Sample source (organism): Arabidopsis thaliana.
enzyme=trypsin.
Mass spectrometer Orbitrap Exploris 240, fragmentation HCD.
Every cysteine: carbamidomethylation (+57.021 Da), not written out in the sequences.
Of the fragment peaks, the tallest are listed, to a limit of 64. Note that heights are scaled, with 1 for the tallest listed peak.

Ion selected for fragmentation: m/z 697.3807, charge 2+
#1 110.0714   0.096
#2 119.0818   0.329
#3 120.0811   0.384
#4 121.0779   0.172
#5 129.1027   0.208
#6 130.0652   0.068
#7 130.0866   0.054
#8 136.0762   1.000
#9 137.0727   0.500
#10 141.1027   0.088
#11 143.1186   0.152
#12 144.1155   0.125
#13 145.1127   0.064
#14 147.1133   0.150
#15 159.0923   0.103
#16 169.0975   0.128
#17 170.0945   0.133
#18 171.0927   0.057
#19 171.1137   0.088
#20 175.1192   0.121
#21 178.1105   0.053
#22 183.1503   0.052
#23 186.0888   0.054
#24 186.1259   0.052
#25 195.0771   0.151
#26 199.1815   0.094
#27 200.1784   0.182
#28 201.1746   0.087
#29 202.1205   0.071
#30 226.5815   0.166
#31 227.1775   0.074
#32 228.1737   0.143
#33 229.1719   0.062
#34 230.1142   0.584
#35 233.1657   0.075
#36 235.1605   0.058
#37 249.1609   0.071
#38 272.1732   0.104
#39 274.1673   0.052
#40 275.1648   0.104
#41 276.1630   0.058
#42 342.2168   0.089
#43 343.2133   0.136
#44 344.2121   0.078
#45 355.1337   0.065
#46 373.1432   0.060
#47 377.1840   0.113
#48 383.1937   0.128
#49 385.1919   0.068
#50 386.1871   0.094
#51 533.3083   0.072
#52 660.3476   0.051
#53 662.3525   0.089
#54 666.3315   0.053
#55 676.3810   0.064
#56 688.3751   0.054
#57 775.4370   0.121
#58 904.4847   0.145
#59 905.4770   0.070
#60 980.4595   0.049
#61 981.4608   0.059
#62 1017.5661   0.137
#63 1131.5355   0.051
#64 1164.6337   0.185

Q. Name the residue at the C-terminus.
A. Lysine, i.e. K.

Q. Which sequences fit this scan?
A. TQFLEIEGMVVK
Probability: 99%

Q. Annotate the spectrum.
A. Imm-F at 120.0811, y1-H2O at 129.1027, y1-NH3 at 130.0866, y1 at 147.1133, a2 at 202.1205, b2 at 230.1142, b3 at 377.1840, y5 at 533.3083, y6 at 662.3525, precursor-H2O^2+ at 688.3751, y7 at 775.4370, y8 at 904.4847, y9 at 1017.5661, b10-NH3 at 1131.5355, y10 at 1164.6337

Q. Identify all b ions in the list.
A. b2 and b3.